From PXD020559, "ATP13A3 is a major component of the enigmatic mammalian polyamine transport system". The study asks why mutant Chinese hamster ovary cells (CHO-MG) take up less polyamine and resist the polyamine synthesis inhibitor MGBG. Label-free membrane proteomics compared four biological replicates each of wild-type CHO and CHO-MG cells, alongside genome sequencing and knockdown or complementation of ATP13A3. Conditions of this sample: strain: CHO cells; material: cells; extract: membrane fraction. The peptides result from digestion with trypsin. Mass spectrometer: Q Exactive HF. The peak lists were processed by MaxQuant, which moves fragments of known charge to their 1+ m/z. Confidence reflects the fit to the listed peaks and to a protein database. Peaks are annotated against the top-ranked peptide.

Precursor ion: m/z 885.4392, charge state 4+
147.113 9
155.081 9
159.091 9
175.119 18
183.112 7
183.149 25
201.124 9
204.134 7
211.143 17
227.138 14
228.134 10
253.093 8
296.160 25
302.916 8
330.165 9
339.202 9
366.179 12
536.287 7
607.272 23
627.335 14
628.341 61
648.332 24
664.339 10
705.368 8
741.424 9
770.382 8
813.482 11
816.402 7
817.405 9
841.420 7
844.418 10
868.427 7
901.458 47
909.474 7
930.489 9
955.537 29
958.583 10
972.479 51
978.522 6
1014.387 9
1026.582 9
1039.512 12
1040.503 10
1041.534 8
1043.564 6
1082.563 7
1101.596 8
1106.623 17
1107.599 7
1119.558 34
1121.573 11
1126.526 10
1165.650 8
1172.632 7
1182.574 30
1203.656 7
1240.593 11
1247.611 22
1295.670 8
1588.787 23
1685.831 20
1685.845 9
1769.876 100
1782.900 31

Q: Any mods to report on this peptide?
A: Yes, record carbamidomethylation on C15 and carbamidomethylation on C25.

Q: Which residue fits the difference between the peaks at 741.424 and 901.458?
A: The match is cysteine (C) with carbamidomethylation: gap 160.034, residue mass 160.031.

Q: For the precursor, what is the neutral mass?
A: From (m/z − 1.00728) × 4 we get 3537.728 Da.

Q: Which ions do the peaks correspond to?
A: 175.119: y1, 628.341: y5, 741.424: y6, 901.458: y7, 972.479: y8, 1119.558: y9, 1247.611: y10, 1588.787: y13, 1685.845: y14, 1782.900: y15, 253.093: b2, 366.179: b3, 1182.574: b11, 1295.670: b12, 648.332: b12++, 770.382: b14++, 841.420: b15-H2O++, 1769.876: parent++, 155.081: int. PG, 183.149: int. LP-CO, 211.143: int. LP, 228.134: int. NL, 536.287: int. PPPMI, 607.272: int. PPPGEE

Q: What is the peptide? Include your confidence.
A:
1. DHLPPPGEEPLILMC[+57.0215]GPPPMIQFAC[+57.0215]LPNLER [secure]

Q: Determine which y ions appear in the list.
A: y1, y5, y6, y7, y8, y9, y10, y13, y14 and y15.

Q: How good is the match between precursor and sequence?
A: The deviation from the calculated m/z of 885.4393 is -0.1 ppm.

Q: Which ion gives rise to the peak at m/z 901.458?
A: m/z 901.458 is y7: the last 7 residues (CLPNLER), charge 1+.